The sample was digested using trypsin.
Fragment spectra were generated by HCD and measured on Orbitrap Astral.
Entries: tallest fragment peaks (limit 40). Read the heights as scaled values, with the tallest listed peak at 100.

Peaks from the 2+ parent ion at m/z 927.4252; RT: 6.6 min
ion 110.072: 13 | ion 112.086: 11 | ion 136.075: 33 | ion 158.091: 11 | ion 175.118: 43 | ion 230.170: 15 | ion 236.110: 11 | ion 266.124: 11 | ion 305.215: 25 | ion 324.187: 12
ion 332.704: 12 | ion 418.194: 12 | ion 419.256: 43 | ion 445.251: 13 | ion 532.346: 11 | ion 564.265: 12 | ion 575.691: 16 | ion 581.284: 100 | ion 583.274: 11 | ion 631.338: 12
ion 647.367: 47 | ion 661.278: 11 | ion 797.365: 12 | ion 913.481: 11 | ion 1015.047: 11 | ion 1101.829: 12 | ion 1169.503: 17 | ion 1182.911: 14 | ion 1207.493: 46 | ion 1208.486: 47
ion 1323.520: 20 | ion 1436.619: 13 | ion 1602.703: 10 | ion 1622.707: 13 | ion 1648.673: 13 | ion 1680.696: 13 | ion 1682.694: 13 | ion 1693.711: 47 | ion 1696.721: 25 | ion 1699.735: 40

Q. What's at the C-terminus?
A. R (arginine).

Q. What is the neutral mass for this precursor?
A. 1852.836 Da. Working: subtract the proton mass 1.00728 from the m/z, then multiply by 2.

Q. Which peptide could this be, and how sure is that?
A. (tmtpro)-NIDC(cam)YSTDFC(cam)VR
Posterior probability: 99%

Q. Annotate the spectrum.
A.
| m/z | ion |
|---|---|
| 112.086 | immonium R-NH3 |
| 136.075 | immonium Y |
| 158.091 | y1-NH3 |
| 175.118 | y1 |
| 305.215 | tag ion |
| 419.256 | b1 |
| 532.346 | b2 |
| 564.265 | y4-NH3 |
| 581.284 | y4 |
| 647.367 | b3 |
| 797.365 | y6 |
| 1207.493 | y9 |
| 1208.486 | y9+i |

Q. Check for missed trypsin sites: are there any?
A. No, none.

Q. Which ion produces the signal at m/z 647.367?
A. At m/z 647.367: b3, corresponding to the first 3 residues (NID), charge 1+.